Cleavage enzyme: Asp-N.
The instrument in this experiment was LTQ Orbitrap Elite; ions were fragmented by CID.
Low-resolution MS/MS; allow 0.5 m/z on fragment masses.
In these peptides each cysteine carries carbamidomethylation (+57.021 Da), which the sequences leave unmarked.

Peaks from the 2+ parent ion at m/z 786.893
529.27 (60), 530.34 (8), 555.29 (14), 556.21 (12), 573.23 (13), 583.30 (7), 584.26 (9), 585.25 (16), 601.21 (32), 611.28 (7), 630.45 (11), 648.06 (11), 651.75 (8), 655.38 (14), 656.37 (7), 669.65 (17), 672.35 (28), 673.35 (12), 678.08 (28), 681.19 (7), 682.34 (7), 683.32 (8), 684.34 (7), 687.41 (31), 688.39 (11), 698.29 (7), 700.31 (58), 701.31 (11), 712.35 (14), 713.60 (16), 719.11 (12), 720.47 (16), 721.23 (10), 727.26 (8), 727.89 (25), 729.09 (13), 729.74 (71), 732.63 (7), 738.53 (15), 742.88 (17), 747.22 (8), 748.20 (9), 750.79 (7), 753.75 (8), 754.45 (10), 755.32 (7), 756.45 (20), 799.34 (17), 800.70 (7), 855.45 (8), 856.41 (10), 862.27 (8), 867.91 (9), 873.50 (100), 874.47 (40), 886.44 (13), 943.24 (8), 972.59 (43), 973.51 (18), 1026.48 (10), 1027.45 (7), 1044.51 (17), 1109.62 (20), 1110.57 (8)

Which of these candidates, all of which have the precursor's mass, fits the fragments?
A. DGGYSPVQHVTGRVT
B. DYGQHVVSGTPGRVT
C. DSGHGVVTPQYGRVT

Choose B, DYGQHVVSGTPGRVT. b and y ions matched to peaks: 5 for A, 17 for B and 4 for C.

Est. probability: 99%
Fragment annotation:
529.27,y5
530.34,y5 iso1
555.29,y11++
573.23,a5
583.30,b5-H2O
584.26,b5-NH3
601.21,b5
630.45,y6
648.06,y13++
672.35,a6
683.32,b6-NH3
687.41,y7
688.39,y7 iso1
700.31,b6
701.31,b6 iso1
729.74,y14++
756.45,y8-H2O
799.34,b7
855.45,y9-H2O
873.50,y9
874.47,y9 iso1
886.44,b8
972.59,y10
973.51,y10 iso1
1026.48,b10-H2O
1044.51,b10
1109.62,y11
1110.57,y11 iso1